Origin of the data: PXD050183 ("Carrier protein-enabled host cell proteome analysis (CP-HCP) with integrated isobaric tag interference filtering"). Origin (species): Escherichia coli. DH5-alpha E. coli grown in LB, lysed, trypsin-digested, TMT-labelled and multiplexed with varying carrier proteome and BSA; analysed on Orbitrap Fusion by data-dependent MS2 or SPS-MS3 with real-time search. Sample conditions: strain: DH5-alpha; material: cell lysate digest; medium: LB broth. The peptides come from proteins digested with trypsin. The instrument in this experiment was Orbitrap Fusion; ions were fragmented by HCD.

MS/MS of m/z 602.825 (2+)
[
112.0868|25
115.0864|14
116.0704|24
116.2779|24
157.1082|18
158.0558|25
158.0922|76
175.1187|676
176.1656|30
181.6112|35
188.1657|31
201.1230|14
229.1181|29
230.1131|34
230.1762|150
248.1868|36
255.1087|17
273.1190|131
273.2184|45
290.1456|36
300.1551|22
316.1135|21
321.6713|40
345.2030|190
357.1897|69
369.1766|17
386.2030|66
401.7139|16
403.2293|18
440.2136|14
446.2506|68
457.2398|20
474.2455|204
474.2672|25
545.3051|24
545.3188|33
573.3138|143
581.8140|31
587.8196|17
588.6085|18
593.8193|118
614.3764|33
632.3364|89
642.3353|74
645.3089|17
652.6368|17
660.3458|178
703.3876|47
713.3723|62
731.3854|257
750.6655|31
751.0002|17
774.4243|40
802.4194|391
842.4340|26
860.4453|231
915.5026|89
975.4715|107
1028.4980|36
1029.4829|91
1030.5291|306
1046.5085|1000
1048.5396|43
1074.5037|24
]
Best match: [+229.1629]-DEVSAALDR
Certainty: very high
Runners-up: none
Mods: a TMT 6/10/11-plex tag on the N-terminus; Elemental formula: C47[13C]4H86N13[15N]O19; Calculated monoisotopic mass: 1203.6298 Da; Matched intensity: 64%; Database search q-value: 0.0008; Precursor neutral mass: 1203.635 Da; Order not shown by the fragments: none
Annotated peaks: 175.1187 (y1) | 802.4194 (b6) | 1030.5291 (b8) | 731.3854 (b5) | 860.4453 (y8) | 474.2455 (b2) | 345.2030 (b1) | 660.3458 (b4) | 573.3138 (b3) | 273.1190 (y2-NH3) | 593.8193 (p-H2O 2+) | 632.3364 (y6) | 915.5026 (b7) | 158.0922 (y1-NH3) | 642.3353 (b4-H2O) | 446.2506 (a2) | 386.2030 (y3-NH3) | 713.3723 (b5-H2O) | 703.3876 (a5) | 774.4243 (a6) | 290.1456 (y2) | 230.1131 (int. SAA) | 545.3188 (a3) | 229.1181 (int. EV) | 842.4340 (y8-H2O) | 112.0868 (R-NH3 immonium) | 474.2672 (y4) | 545.3051 (y5) | 300.1551 (int. ALD) | 457.2398 (y4-NH3) | 157.1082 (y1-H2O) | 403.2293 (y3) | 201.1230 (int. EV-CO)